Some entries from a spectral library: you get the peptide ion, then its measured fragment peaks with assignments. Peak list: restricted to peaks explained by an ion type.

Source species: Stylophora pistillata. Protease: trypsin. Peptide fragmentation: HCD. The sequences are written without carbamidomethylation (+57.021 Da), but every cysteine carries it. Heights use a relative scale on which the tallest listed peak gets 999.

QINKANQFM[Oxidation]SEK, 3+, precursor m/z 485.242
120.081 227 Imm-F
129.102 999 y(1)-H2O
130.086 208 y(1)-NH3
147.113 352 y(1)
173.092 240 y(3)-H2O 2+
214.155 95 a(2)
363.188 158 y(3)
446.226 103 y(4)-CH4SO
479.238 340 p-H2O 3+
510.224 171 y(4)
538.302 90 b(5)-NH3
593.292 121 y(5)-CH4SO
598.276 69 y(10)-NH3 2+
606.785 103 y(10) 2+
607.290 150 y(10) 2+ M+1
652.344 83 b(6)-NH3
657.291 186 y(5)
899.393 64 y(7)
970.433 104 y(8)
P(correct): 99%

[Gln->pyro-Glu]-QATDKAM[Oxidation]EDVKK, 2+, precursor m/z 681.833
129.102 999 y(1)-H2O
130.087 148 y(1)-NH3
147.113 339 y(1)
257.197 38 y(2)-H2O
275.208 199 y(2)
374.276 207 y(3)
450.761 58 y(8)-CH4SO 2+
482.761 153 y(8) 2+
489.303 50 y(4)
509.235 20 b(5)-H2O
527.246 35 b(5)
540.274 39 y(9) 2+
580.276 71 b(6)-H2O
590.795 46 y(10) 2+
598.283 115 b(6)
618.343 41 y(5)
649.834 945 p-CH4SO 2+
672.828 199 p-H2O 2+
701.388 86 y(6)-CH4SO
745.318 38 b(7)
765.384 74 y(6)
772.424 107 y(7)-CH4SO
836.420 165 y(7)
874.367 61 b(8)
925.390 108 b(9)-CH4SO
971.374 35 b(9)-H2O
989.390 222 b(9)
1060.458 41 a(10)
1070.450 42 b(10)-H2O
1088.456 152 b(10)
1152.557 90 b(11)-CH4SO
1216.550 85 b(11)
P(correct): 99%

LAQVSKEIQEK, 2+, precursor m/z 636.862
129.102 318 y(1)-H2O
130.086 142 y(1)-NH3
147.113 276 y(1)
157.133 268 a(2)
185.128 310 b(2)
200.103 136 internal AQ
200.139 120 internal QV-CO
228.134 71 internal QV
258.144 138 y(2)-H2O
276.155 169 y(2)
313.186 598 b(3)
384.260 54 a(4)
386.201 82 y(3)-H2O
387.187 90 y(3)-NH3
404.214 118 y(3)
412.258 87 b(4)
480.773 50 y(8) 2+
499.289 47 b(5)
517.299 167 y(4)
535.796 387 y(9)-H2O 2+
536.289 503 y(9)-NH3 2+
544.801 351 y(9) 2+
580.320 551 y(10) 2+
628.343 168 p-NH3 2+
646.342 174 y(5)
756.427 146 b(7)
774.430 215 y(6)
861.467 999 y(7)
869.508 98 b(8)
942.521 125 y(8)-H2O
943.506 46 y(8)-NH3
960.535 646 y(8)
1071.573 147 y(9)-NH3
1088.596 180 y(9)
1126.608 66 b(10)
1159.632 45 y(10)
P(correct): 99%

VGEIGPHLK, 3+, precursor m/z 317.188
129.102 999 a(2)
130.086 460 y(1)-NH3
143.118 123 internal IG-CO
147.113 651 y(1)
157.097 52 b(2)
159.076 408 internal GE-CO
171.113 51 internal IG
187.071 360 internal GE
235.119 95 internal PH
242.187 39 y(2)-H2O
251.151 103 internal HL
260.197 156 y(2)
276.171 175 y(5) 2+
292.141 136 internal GPH
388.227 153 y(7)-H2O 2+
397.258 161 y(3)
405.224 203 internal IGPH
425.743 40 y(8) 2+
494.309 194 y(4)
551.330 764 y(5)
664.412 440 y(6)
P(correct): 99%

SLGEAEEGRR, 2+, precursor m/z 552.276
129.113 17 Imm-R
173.129 999 a(2)
175.119 392 y(1)
187.071 94 internal GE
201.088 43 internal EA
201.123 314 b(2)
258.109 53 internal GEA
258.145 151 b(3)
359.186 448 y(6) 2+
371.215 60 y(3)-NH3
387.188 59 b(4)
388.241 170 y(3)
423.707 28 y(7) 2+
443.709 17 y(8)-NH3 2+
452.217 335 y(8) 2+
499.277 20 y(4)-H2O
500.255 102 y(4)-NH3
508.759 110 y(9) 2+
517.286 127 y(4)
543.270 305 p-H2O 2+
587.271 17 b(6)
629.301 112 y(5)-NH3
646.327 49 y(5)
700.337 188 y(6)-NH3
716.312 20 b(7)
717.368 99 y(6)
829.383 65 y(7)-NH3
885.414 50 y(8)-H2O
886.403 522 y(8)-NH3
903.432 222 y(8)
929.433 193 b(9)
P(correct): 99%

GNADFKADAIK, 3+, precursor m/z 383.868
120.081 517 Imm-F
129.102 999 y(1)-H2O
130.086 362 y(1)-NH3
147.113 597 y(1)
155.045 292 b(2)-NH3
159.076 146 internal AD-CO
172.071 430 b(2)
186.087 31 internal NA
187.071 174 internal AD
226.082 144 b(3)-NH3
243.108 25 b(3)
258.109 116 internal ADA
260.197 114 y(2)
276.171 110 internal FK
314.686 63 y(6)-NH3 2+
323.200 110 y(6) 2+
331.232 217 y(3)
341.108 69 b(4)-NH3
386.203 28 internal KADA
396.733 649 y(7) 2+
445.733 26 y(8)-NH3 2+
446.261 137 y(4)
454.247 186 y(8) 2+
462.237 95 internal ADFK
489.765 207 y(9) 2+
499.287 82 y(5)-H2O
517.297 597 y(5)
538.274 269 y(10)-NH3 2+
645.391 235 y(6)
792.463 69 y(7)
P(correct): 99%